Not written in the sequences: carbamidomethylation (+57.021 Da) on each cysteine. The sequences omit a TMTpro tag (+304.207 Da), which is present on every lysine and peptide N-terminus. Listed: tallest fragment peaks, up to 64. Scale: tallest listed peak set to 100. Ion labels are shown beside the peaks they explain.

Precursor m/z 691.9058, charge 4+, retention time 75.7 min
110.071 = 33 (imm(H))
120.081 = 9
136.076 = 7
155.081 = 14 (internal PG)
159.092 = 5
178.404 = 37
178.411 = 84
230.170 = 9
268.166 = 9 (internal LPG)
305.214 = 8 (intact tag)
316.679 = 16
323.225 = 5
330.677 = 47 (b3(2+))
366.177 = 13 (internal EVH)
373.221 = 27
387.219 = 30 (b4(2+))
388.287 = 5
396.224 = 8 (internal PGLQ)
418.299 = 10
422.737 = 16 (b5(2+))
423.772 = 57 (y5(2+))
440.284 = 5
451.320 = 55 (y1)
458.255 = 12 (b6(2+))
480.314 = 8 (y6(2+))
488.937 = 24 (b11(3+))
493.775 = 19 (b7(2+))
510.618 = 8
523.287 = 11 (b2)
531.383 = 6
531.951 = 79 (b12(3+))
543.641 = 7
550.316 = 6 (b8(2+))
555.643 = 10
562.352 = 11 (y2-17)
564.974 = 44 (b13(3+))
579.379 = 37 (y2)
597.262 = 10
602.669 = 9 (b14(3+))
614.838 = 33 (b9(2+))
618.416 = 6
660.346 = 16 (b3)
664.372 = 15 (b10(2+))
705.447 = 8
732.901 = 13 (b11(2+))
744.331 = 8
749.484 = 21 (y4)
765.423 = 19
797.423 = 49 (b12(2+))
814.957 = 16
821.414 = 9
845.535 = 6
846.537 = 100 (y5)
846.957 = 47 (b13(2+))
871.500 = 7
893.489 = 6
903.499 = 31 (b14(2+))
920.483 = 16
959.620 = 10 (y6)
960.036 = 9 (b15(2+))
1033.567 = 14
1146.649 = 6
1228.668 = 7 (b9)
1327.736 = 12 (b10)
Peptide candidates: {"AM(+15.99)HIAAAIEVHEVLLPGLQK": "99%"}
Elemental formula: C113[13C]14H212N28[15N]4O33S
Error: -0.9 ppm
Observed mass: 2763.594 Da
Termini: one end was not made by the enzyme
Residues whose order the peaks leave open: A1-M2, G17-L18

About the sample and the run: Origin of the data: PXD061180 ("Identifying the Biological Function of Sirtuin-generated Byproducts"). Species: Homo sapiens. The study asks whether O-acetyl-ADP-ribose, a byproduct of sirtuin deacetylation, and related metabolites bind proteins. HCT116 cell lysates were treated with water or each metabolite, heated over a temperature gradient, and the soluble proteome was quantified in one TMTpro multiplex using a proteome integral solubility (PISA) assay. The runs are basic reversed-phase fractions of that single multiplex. Conditions of this sample: strain: HCT116; material: cell lysate; extract: soluble fraction after 48-58 °C heat gradient; multiplexed treatments: water control, O-acetyl-ADP-ribose, ADP-ribose, nicotinamide, NAD, AMP (1 mM each). The peptides result from digestion with trypsin. How were the spectra acquired? On Orbitrap Fusion Lumos, using HCD.